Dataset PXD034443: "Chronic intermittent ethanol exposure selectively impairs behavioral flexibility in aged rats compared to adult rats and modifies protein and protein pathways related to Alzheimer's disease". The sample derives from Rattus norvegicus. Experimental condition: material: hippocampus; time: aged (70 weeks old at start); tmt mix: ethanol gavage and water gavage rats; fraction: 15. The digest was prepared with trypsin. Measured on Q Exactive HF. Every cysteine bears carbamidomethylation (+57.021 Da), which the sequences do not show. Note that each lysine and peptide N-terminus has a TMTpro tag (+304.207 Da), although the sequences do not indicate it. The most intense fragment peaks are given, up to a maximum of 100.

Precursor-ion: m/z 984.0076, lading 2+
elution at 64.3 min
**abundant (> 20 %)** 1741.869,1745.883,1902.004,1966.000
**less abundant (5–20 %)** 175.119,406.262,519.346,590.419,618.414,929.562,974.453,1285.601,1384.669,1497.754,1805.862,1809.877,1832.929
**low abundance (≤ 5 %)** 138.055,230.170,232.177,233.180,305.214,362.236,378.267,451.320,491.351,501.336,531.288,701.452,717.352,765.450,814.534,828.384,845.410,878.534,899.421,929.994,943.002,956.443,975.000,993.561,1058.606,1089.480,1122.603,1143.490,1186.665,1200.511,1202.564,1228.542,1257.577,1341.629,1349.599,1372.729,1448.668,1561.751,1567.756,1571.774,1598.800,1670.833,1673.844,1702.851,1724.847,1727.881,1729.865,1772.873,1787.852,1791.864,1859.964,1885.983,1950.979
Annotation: 175.119 (y_1); 305.214 (cleaved tag); 378.267 (a_1); 406.262 (b_1); 491.351 (a_2); 501.336 (b_2-H2O); 519.346 (b_2); 531.288 (y_4); 590.419 (a_3); 618.414 (b_3); 701.452 (b_4-CH4SO); 717.352 (y_6); 765.450 (b_4); 814.534 (b_5-CH4SO); 828.384 (y_7-NH3); 845.410 (y_7); 878.534 (b_5); 929.562 (b_6-CH4SO); 956.443 (y_8-H2O); 974.453 (y_8); 975.000 (precursor-H2O++); 993.561 (b_6); 1058.606 (b_7-CH4SO); 1089.480 (y_9); 1122.603 (b_7); 1186.665 (b_8-CH4SO); 1202.564 (y_10); 1285.601 (y_11-CH4SO); 1349.599 (y_11); 1372.729 (b_10-CH4SO); 1384.669 (y_12-CH4SO); 1448.668 (y_12); 1497.754 (y_13-CH4SO); 1561.751 (y_13)
Best candidate: TLVM[Oxidation]LDEQGEQLDR [secure]
Elemental formula: C76[13C]7H140N20[15N]2O30S; Share of listed intensity explained: 33%; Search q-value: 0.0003; Measured neutral mass: 1966.001 Da